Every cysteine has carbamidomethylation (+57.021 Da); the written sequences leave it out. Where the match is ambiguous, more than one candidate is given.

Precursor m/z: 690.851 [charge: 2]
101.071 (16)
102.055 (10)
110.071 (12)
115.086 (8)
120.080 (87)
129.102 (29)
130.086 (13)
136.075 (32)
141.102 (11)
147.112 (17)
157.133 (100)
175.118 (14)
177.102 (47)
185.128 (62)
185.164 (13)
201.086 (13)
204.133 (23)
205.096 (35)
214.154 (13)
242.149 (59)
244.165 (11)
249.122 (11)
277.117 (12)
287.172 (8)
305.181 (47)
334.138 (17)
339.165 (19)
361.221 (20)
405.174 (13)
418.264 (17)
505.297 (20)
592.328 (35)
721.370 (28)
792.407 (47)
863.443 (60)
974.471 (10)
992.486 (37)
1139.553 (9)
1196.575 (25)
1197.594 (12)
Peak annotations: no assignments
Putative peptide: not identified

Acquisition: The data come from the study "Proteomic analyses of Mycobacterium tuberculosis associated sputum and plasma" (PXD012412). Species in the dataset: Mycobacterium tuberculosis and Homo sapiens. The peptides result from digestion with trypsin. Mass spectrometer Q Exactive, fragmentation HCD.